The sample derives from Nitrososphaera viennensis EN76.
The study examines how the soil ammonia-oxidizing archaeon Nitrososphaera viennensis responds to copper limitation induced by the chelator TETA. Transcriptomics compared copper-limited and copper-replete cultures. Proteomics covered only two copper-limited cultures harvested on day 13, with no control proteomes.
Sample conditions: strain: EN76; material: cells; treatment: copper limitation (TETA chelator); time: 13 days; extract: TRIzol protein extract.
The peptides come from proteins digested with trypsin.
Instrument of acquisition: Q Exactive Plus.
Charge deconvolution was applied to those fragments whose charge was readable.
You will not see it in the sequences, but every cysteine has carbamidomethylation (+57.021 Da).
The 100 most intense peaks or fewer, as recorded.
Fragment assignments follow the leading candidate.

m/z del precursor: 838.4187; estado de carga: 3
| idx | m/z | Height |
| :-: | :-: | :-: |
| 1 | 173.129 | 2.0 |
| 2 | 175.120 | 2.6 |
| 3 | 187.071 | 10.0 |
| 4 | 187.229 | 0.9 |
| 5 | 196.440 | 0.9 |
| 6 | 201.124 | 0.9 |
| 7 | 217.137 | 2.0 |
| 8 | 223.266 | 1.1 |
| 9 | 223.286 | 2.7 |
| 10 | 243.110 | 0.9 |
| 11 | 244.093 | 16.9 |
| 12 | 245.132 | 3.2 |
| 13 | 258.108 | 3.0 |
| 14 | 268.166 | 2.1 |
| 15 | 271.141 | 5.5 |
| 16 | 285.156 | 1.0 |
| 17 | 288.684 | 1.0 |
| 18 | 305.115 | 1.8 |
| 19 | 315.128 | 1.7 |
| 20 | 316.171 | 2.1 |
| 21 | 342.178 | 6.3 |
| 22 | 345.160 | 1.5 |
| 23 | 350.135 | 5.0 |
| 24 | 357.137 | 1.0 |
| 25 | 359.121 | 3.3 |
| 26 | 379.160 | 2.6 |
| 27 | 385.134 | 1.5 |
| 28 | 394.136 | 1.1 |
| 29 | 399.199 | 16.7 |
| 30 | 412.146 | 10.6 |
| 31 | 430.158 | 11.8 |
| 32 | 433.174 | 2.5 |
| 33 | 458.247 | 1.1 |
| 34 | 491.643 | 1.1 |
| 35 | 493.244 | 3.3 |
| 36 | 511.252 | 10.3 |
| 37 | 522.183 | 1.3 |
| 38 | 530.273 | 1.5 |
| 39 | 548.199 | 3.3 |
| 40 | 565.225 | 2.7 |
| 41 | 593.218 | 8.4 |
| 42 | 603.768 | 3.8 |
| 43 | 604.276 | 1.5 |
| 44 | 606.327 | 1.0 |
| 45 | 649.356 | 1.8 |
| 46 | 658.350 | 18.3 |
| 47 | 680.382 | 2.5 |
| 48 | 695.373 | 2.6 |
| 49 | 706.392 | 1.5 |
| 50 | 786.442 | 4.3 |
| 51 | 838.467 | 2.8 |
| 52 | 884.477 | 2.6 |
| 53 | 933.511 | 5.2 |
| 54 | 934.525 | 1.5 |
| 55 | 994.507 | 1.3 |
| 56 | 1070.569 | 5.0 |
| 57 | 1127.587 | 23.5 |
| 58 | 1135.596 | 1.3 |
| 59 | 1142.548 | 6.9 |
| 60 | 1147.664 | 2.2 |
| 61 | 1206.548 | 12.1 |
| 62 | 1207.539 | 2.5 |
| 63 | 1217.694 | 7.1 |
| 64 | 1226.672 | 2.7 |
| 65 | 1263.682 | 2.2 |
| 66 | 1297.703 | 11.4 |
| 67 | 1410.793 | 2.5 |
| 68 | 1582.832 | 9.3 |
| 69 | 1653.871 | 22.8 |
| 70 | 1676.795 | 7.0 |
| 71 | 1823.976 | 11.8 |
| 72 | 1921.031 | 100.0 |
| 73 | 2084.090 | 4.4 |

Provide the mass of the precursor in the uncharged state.
(m/z − 1.00728) × 3 = 2512.234 Da.

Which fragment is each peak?
175.12 y1, 658.35 y6, 786.44 y7, 933.51 y8, 1070.57 y9, 1127.59 y10, 1226.67 y11, 1297.70 y12, 649.36 y12^2, 1410.79 y13, 1582.83 y15, 1653.87 y16, 1823.98 y18, 1921.03 y19, 2084.09 y20, 187.07 b2, 258.11 b3, 315.13 b4, 430.16 b5, 593.22 b6, 458.25 y8-H2O^2, 412.15 b5-H2O, 565.23 a6, 244.09 internal DAG, 268.17 internal PGI, 359.12 internal DAGD, 433.17 internal GDYP, 511.25 internal PGIAGD

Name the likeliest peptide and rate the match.
ADAGDYPGIAGDIAVGHFKPVASER
Confidence: high

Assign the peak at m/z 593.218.
Assignment for m/z 593.218: b6, i.e. the first 6 residues (ADAGDY), charge 1+.

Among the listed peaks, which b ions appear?
b2, b3, b4, b5 and b6.

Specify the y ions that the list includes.
y1, y6, y7, y8, y9, y10, y11, y12, y13, y15, y16, y18, y19 and y20.